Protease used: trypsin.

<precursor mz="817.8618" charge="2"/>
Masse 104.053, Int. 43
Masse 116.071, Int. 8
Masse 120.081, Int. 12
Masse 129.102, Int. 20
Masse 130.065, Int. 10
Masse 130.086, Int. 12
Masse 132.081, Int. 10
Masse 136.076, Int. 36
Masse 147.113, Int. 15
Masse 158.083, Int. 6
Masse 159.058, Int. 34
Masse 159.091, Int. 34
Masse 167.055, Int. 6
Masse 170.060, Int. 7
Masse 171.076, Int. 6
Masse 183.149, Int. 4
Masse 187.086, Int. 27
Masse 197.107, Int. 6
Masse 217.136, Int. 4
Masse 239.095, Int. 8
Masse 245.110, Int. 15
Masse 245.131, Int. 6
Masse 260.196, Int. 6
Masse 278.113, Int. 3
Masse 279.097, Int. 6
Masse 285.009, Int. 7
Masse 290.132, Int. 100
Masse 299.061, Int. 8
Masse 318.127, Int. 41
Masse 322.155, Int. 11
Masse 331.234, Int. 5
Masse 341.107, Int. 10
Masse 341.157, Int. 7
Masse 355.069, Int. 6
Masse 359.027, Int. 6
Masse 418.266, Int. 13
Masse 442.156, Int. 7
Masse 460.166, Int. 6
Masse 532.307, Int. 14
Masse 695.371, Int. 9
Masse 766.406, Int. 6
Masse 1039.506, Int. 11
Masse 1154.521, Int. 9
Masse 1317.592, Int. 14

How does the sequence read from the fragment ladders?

A precursor at m/z 817.8618 with charge 2+ means a neutral mass of 1633.709 Da.

In the y series, reading runs from the C-terminus and begins at water plus a proton (19.018):
y1 147.113: +128.095 = K
y2 260.196: +113.083 = L/I
y3 331.234: +71.038 = A
y4 418.266: +87.032 = S
y5 532.307: +114.041 = N
y6 695.371: +163.064 = Y
y7 766.406: +71.035 = A
y(n) 1039.506: +273.100 = a gap that could be C(+57.02) + L/I, or S + W
y(n) 1154.521: +115.015 = D
y(n) 1317.592: +163.071 = Y
MH+ minus the last y ion: 317.12 = a gap that could be M + W

Sequence with mass gaps: {317.12}YD{273.100}AYNSALK. Read L as L or I.

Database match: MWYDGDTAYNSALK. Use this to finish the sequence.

317.12: MW, 317.120 by calculation
273.100: GDT, 273.096 by calculation
Its calculated mass is 1633.708 Da, and the precursor gives 1633.709.

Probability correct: 98%
Ion assignments: 104.053 is imm(M); 129.102 is y1-H2O; 130.086 is y1-NH3; 136.076 is imm(Y); 147.113 is y1; 159.091 is imm(W); 260.196 is y2; 278.113 is int(YN); 279.097 is int(YD); 290.132 is a2; 318.127 is b2; 331.234 is y3; 418.266 is y4; 532.307 is y5; 695.371 is y6; 766.406 is y7; 1039.506 is y10; 1154.521 is y11; 1317.592 is y12